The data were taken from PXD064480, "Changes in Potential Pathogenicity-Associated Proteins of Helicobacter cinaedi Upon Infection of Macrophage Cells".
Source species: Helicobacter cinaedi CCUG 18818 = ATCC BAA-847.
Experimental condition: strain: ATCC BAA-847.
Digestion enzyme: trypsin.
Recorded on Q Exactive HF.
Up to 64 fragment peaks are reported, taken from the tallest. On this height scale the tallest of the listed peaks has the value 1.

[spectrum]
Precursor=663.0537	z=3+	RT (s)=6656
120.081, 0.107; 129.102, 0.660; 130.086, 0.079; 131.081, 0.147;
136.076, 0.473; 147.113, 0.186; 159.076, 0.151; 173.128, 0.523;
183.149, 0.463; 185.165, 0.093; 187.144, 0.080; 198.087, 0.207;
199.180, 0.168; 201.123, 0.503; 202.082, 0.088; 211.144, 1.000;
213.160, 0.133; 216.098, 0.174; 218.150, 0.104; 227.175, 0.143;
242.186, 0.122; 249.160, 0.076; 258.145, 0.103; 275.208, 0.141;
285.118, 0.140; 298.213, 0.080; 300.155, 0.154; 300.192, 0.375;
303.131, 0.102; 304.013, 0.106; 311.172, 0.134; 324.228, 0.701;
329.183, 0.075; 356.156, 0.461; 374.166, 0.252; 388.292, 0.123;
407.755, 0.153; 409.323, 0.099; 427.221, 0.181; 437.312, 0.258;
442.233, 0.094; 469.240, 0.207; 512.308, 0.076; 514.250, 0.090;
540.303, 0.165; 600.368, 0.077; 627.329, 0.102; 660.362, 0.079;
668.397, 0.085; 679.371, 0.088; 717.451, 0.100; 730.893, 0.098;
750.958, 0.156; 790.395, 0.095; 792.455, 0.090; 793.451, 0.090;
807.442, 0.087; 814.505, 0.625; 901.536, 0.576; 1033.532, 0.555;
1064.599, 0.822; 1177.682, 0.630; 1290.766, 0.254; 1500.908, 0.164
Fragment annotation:
147.113: y1
275.208: y2
388.292: y3
717.451: y6
814.505: y7
407.755: y7++
901.536: y8
1064.599: y9
1177.682: y10
1290.766: y11
1500.908: y13
750.958: y13++
159.076: b2
374.166: b4
129.102: y1-H2O
130.086: y1-NH3
356.156: b4-H2O
469.240: b5-H2O
679.371: b7-H2O
792.455: b8-H2O
793.451: b8-NH3
131.081: a2
173.128: int(SL-CO)
183.149: int(IP-CO)
198.087: int(NT-H2O)
199.180: int(LI-CO)
201.123: int(SL)
202.082: int(SN)
211.144: int(IP)
216.098: int(NT)
227.175: int(LI)
242.186: int(IK)
285.118: int(SNT-H2O)
303.131: int(SNT)
311.172: int(NTI-H2O)
324.228: int(IPL)
329.183: int(NTI)
427.221: int(PSLE)
437.312: int(IPLI)
540.303: int(PSLEI)
668.397: int(PSLEIK)
136.076: immonium Y
Hits:
  ASNTIPLIIYSPSLEIKK [99%]
Mods: none | Error: -0.4 ppm | Intensity explained: 81% | Bonds covered: 12 of 17 | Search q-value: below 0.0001 | Protein match: Arylsulfatase (HCBAA847_1113, A0AAI8MMP1) | Position in protein: 527-544 | Species: Helicobacter cinaedi | Order not fixed by the main ion series: A1-S2, N3-T4, P6-L7, S13-E15